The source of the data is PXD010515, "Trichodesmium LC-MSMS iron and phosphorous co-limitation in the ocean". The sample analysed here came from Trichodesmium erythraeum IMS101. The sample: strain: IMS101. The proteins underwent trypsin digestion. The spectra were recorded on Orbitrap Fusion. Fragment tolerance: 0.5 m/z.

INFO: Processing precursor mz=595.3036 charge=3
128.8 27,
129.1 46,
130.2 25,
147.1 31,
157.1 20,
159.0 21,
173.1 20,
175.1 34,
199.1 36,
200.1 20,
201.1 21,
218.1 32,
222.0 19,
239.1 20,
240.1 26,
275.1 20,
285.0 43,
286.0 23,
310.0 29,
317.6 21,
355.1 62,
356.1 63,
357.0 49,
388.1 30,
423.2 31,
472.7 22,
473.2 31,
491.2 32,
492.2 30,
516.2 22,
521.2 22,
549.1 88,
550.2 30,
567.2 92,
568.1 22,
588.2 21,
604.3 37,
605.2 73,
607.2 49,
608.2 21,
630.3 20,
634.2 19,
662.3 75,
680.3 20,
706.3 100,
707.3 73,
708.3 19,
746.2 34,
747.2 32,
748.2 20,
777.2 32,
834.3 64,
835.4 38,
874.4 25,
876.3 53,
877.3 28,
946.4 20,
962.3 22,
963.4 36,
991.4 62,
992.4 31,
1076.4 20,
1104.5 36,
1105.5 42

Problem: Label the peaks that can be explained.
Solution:
147.1  y1 +K
218.1  y2 +A
491.2  y4 +SW
605.2  y5 +N
706.3  y6 +T
876.3  y8 +GL
991.4  y9 +D
1104.5  y10 +L
567.2  b5
680.3  b6 +I
201.1  y2-NH3
588.2  y5-NH3
240.1  b2-H2O
549.1  b5-H2O
662.3  b6-H2O
159.0  Imm-W
568.1  b5+i
877.3  y8+i
992.4  y9+i

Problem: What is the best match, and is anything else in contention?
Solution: EKGDHILDGLTNSWAK
Confidence in the match: 0.99
Also possible: nothing close

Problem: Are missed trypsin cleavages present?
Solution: Missed cleavage count: 1; located after K2.